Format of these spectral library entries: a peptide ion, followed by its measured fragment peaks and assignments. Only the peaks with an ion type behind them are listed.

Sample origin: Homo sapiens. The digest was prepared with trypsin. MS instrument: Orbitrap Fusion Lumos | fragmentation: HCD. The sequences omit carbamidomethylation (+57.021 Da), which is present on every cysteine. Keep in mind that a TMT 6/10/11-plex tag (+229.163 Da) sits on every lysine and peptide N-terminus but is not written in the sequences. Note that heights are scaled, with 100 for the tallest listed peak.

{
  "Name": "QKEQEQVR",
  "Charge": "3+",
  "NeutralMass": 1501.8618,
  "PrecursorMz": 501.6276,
  "data": {"158.092": [14, "y1-NH3"],"175.119": [61, "y1"],"230.170": [100, "intact tag"],"358.242": [15, "b2^2"],"402.246": [18, "y3"],"422.769": [26, "b3^2"],"486.797": [34, "b4^2"],"495.623": [11, "p-H2O^3"],"495.954": [21, "p-NH3^3"],"531.288": [25, "y4"],"551.318": [62, "b5^2"],"573.326": [21, "y7^2"],"615.347": [66, "b6^2"],"659.348": [15, "y5"],"788.389": [9, "y6"]}
}
Est. probability: 0.99

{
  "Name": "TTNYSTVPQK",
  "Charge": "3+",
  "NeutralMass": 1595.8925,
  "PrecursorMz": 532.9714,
  "data": {"136.076": [43, "imm. Y"],"226.119": [4, "internal-PQ"],"230.170": [43, "intact tag"],"292.684": [8, "y3-NH3^2"],"301.198": [32, "y3^2"],"376.277": [52, "y1"],"432.267": [6, "b2"],"487.309": [10, "y2-NH3"],"504.335": [35, "y2"],"546.309": [55, "b3"],"601.387": [100, "y3"],"681.376": [7, "a4"],"709.372": [16, "b4"],"778.393": [14, "b5-H2O"],"796.405": [15, "b5"],"869.458": [8, "a6"],"879.442": [44, "b6-H2O"],"897.454": [26, "b6"]}
}
Est. probability: 0.99

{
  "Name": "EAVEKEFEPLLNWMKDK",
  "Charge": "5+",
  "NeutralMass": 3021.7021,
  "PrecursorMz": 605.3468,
  "data": {"120.080": [18, "imm. F"],"159.091": [13, "imm. W"],"183.149": [10, "internal-PL-CO"],"211.144": [7, "internal-PL"],"230.170": [19, "intact tag"],"376.276": [19, "y1"],"424.785": [22, "y3^2"],"430.250": [10, "b2"],"490.305": [35, "y4^2"],"508.313": [21, "b5^2"],"529.317": [11, "b3"],"572.835": [53, "b6^2"],"583.344": [33, "y5^2"],"631.854": [7, "y6-NH3^2"],"640.366": [64, "y6^2"],"646.367": [34, "b7^2"],"688.393": [10, "y7-NH3^2"],"688.894": [11, "y7-NH3^2 iso1"],"696.902": [46, "y7^2"],"701.885": [5, "b8-H2O^2"],"702.390": [6, "b8-H2O^2 iso1"],"710.890": [100, "b8^2"],"759.417": [15, "b9^2"],"793.461": [7, "y9-NH3^2"],"793.962": [9, "y9-NH3^2 iso1"],"801.969": [22, "y9^2"],"802.471": [26, "y9^2 iso1"],"815.958": [32, "b10^2"],"816.460": [41, "b10^2 iso1"],"929.523": [7, "b12^2"],"930.021": [9, "b12^2 iso1"]}
}
Est. probability: 0.99